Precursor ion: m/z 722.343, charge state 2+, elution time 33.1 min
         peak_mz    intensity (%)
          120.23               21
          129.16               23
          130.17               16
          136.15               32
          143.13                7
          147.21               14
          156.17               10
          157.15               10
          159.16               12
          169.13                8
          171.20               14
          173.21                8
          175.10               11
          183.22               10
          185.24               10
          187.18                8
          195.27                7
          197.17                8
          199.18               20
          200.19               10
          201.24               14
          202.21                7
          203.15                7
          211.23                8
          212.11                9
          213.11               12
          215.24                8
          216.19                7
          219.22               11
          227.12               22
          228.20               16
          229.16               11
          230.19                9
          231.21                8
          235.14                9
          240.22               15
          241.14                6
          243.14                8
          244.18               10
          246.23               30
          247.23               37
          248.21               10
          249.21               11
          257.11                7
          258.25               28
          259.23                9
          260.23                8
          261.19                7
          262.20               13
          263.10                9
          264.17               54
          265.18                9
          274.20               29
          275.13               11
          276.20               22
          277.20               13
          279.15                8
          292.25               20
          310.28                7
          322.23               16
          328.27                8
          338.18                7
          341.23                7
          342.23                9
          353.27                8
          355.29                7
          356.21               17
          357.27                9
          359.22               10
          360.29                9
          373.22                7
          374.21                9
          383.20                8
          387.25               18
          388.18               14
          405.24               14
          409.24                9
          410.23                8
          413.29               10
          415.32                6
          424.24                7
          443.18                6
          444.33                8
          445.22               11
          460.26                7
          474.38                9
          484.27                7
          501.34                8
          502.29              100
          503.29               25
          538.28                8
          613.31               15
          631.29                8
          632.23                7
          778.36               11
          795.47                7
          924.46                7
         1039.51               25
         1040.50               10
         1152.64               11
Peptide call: QYIGGFFEPEEK [high]
Modifications: none; Elemental formula: C68H94N14O21; Calculated mass: 1442.6718 Da; Intensity explained: 37%; Bond coverage: 6 of 11; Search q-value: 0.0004; Protein: Uncharacterized protein LOC409713 isoform X1 (LOC409713, A0A7M7M1B6); Neutral mass: 1442.671 Da; Stretches of unproven order: Q1-Y2, I3-F6, P9-E10
Explained peaks: F immonium at 120.23, y1-H2O at 129.16, Y immonium at 136.15, y1 at 147.21, a2 at 264.17, b2-H2O at 274.20, y2 at 276.20, b2 at 292.25, b3-H2O or y3-H2O at 387.25, y3 or b3 at 405.24, b4-H2O at 444.33, b4-NH3 at 445.22, y4-H2O at 484.27, b5-H2O at 501.34, y4 at 502.29, y4 M+1 at 503.29, y5-H2O at 613.31, y5 at 631.29, y6 at 778.36, b7-H2O at 795.47, b8-H2O at 924.46, y9 or b9 at 1039.51, y10 at 1152.64

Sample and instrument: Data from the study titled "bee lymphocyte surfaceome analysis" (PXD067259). The sample analysed here came from Apis mellifera. Sample details: material: hemocytes; extract: cell-surface tryptic shaving peptides. The protein sample was treated with trypsin for digestion. Fragmentation by HCD; spectra measured on Orbitrap Exploris 240. The fragment scans are low resolution (about ±0.5 m/z).